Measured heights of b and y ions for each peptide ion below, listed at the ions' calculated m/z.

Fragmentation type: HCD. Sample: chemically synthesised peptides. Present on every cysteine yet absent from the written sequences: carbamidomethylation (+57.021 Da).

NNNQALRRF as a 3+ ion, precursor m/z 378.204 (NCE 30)
166.086 10 y1
229.093 7 b2
239.648 18 y3^2
296.190 100 y4^2
331.708 40 y5^2
395.738 54 y6^2
452.759 75 y7^2
509.781 76 y8^2

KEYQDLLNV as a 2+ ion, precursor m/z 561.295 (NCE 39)
118.086 28 y1
232.129 52 y2
258.145 15 b2
275.137 5 b4^2
332.650 6 b5^2
345.213 2 y3
421.208 17 b3
549.267 16 b4
664.294 100 b5
777.378 55 b6
890.462 13 b7
1004.505 3 b8

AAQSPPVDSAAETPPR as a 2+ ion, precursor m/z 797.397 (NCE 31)
143.081 4 b2
175.119 1 y1
271.140 7 b3
358.172 7 b4
369.224 11 y3
470.272 7 y4
570.288 8 y11^2
599.315 2 y5
618.815 100 y12^2
662.331 2 y13^2
670.352 4 y6
741.389 3 y7
828.421 13 y8
943.448 11 y9
1042.516 4 y10
1139.569 27 y11
1236.622 47 y12
1323.654 15 y13

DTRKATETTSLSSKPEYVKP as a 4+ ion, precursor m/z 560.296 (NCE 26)
116.071 100 y1
217.082 5 b2
244.166 10 y2
366.700 23 y6^2
401.706 7 b7^2
452.230 7 b8^2
502.754 5 b9^2
517.779 13 y9^2
546.270 8 b10^2
556.289 49 y15^3
574.322 6 y10^2
602.812 8 b11^2
617.838 14 y11^2
632.650 12 b17^3
646.328 11 b12^2
665.672 17 b18^3
668.361 10 y12^2
689.844 10 b13^2
708.371 23 b19^3
718.885 8 y13^2
732.393 20 y6
753.892 15 b14^2
903.453 5 b8
948.471 20 b17^2
998.005 55 b18^2

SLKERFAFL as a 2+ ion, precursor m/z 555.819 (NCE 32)
132.102 19 y1
201.123 28 b2
279.170 30 y2
307.685 5 b5^2
381.219 4 b6^2
416.737 9 b7^2
455.761 47 y7^2
458.261 3 b4
490.272 20 b8^2
512.303 7 y8^2
614.362 5 b5
653.377 19 y5
761.430 5 b6
782.420 67 y6
832.468 37 b7
910.515 100 y7
979.536 14 b8

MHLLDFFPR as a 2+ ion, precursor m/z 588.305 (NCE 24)
175.119 2 y1
269.107 92 b2
272.172 6 y2
382.191 43 b3
419.240 4 y3
495.275 10 b4
522.785 41 y8^2
566.309 19 y4
610.302 12 b5
681.336 24 y5
757.370 1 b6
794.420 49 y6
904.439 4 b7
907.504 100 y7
1044.562 7 y8

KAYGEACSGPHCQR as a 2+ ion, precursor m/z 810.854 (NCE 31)
175.119 20 y1
200.139 11 b2
363.203 23 b3
463.208 27 y3
549.267 17 b5
620.304 21 b6
629.756 15 y11^2
697.320 18 y5
711.288 100 y12^2
746.806 46 y13^2
754.341 39 y6
841.373 35 y7
1001.404 50 y8
1072.441 49 y9
1158.500 15 b11
1201.484 21 y10
1258.505 52 y11
1421.568 23 y12
1492.606 25 y13

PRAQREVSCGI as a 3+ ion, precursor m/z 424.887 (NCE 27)
132.102 11 y1
189.123 8 y2
369.704 4 b6^2
419.238 5 b7^2
462.754 13 b8^2
542.769 19 b9^2
571.280 100 b10^2

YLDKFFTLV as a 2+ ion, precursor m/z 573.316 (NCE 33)
118.086 100 y1
231.170 82 y2
277.155 50 b2
332.218 3 y3
392.182 28 b3
491.784 7 y8^2
520.277 25 b4
667.345 43 b5
754.450 9 y6
814.413 40 b6
869.477 61 y7
915.461 94 b7
982.561 17 y8
1028.545 17 b8